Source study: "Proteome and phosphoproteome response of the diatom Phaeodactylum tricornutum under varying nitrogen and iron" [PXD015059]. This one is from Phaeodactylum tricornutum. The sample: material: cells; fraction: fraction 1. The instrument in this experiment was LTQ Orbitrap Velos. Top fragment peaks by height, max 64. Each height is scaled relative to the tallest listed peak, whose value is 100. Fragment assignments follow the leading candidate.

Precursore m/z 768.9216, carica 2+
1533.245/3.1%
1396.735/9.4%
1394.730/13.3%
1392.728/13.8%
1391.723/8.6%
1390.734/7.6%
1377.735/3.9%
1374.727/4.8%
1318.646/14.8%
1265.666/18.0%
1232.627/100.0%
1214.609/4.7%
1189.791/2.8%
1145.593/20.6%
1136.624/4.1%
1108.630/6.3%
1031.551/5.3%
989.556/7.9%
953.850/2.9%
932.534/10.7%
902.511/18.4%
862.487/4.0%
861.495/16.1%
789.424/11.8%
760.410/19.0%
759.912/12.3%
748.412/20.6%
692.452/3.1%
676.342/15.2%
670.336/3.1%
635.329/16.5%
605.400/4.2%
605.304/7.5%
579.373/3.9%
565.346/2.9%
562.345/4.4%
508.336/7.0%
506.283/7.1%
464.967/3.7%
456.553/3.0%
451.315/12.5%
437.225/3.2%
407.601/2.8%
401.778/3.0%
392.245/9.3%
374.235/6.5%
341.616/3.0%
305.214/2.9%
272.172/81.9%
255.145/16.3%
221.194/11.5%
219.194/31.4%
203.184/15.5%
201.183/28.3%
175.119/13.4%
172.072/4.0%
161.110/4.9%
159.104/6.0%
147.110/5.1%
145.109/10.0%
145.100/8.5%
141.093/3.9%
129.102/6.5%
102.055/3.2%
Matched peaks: 102.055 E immonium, 175.119 y1, 255.145 y2-NH3, 272.172 y2, 305.214 cleaved tag, 392.245 b1, 506.283 b2, 605.304 y5, 635.329 b3, 676.342 y6, 748.412 b4, 759.912 precursor-H2O++, 760.410 precursor-NH3++, 789.424 y7, 861.495 b5, 862.487 b5 isotope, 902.511 y8, 932.534 b6, 989.556 b7, 1031.551 y9, 1108.630 a8, 1136.624 b8, 1145.593 y10, 1265.666 b9
Interpretation: (+304.21)-SNELIAGFEPR (confidence 99%)
Modifications: an iTRAQ 8-plex tag on the N-terminus; Formula: C61[13C]7H109N18[15N]O21; Mass error: +2.3 ppm; Matched intensity: 47%; Neutral mass: 1535.829 Da